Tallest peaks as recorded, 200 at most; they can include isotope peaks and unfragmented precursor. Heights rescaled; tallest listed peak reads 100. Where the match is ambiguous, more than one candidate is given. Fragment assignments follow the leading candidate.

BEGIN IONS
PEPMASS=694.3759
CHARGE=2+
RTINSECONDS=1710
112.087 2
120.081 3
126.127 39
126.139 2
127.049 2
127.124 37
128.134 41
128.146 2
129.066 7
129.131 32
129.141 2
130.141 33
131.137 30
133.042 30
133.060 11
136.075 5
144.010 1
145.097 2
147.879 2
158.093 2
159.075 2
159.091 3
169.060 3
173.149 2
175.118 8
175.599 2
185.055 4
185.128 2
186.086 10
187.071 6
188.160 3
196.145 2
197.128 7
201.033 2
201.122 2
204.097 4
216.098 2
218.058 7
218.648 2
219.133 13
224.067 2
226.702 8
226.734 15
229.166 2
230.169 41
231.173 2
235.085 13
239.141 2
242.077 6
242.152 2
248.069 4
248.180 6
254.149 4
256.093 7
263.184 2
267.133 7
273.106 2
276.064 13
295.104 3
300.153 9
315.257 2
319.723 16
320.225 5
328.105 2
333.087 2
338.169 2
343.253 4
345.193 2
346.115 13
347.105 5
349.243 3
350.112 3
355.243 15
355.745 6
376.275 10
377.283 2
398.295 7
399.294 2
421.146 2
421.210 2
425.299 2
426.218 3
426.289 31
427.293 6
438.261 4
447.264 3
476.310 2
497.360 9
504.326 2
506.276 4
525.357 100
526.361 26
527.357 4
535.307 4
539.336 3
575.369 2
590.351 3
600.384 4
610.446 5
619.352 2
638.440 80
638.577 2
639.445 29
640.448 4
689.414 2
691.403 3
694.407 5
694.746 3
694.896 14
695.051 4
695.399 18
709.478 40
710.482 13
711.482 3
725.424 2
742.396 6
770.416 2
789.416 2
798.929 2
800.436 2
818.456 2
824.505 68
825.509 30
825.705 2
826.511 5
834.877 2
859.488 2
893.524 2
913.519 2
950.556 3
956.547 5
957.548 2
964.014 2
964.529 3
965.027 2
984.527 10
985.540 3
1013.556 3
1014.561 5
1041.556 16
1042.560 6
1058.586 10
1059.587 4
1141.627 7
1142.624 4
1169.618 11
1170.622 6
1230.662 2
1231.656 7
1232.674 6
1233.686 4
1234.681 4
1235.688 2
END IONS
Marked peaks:
- 126.127: reporter
- 127.124: reporter
- 128.134: reporter
- 129.131: reporter
- 129.141: reporter
- 130.141: reporter
- 131.137: reporter
- 133.042: Imm-C(cam)
- 158.093: int GQ-CO
- 159.075: int AD-CO
- 185.128: int IA
- 186.086: int GQ
- 187.071: int AD
- 201.122: y2-H2O
- 218.058: int C(+57.02)G
- 219.133: y2
- 230.169: whole tag
- 231.173: whole tag iso1
- 242.152: int QI
- 248.069: int DC(+57.02)-CO
- 276.064: int DC(+57.02)
- 300.153: int IAD
- 333.087: int DC(+57.02)G
- 346.115: int C(+57.02)GQ
- 347.105: int ADC(+57.02)
- 398.295: a2
- 399.294: a2 iso1
- 426.289: b2
- 427.293: b2 iso1
- 497.360: a3
- 525.357: b3
- 526.361: b3 iso1
- 527.357: b3 iso2
- 610.446: a4
- 638.440: b4
- 639.445: b4 iso1
- 640.448: b4 iso2
- 709.478: b5
- 710.482: b5 iso1
- 711.482: b5 iso2
- 824.505: b6
- 825.509: b6 iso1
- 826.511: b6 iso2
- 956.547: a7
- 957.548: a7 iso1
- 984.527: b7
- 985.540: b7 iso1
- 1013.556: a8
- 1041.556: b8
- 1042.560: b8 iso1
- 1141.627: a9
- 1142.624: a9 iso1
- 1169.618: b9
- 1170.622: b9 iso1
Suggested sequence: (+229.16)-PVVIADC(+57.02)GQIS (99%)
Mods: a TMT 6/10/11-plex tag on the N-terminus and carbamidomethylation on C7 | Molecular formula: C57[13C]4H103N14[15N]O19S | Monoisotopic mass: 1386.7380 Da | Error: -0.5 ppm | Share of listed intensity explained: 69% | Residues the ladder does not order: P1-V2, I10-S11

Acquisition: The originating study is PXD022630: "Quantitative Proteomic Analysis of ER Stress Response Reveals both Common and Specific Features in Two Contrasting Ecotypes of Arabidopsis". The origin of the sample is Arabidopsis thaliana. Conditions of this sample: material: whole seedlings. Digested with trypsin. The instrument was Q Exactive, and the fragmentation method was HCD.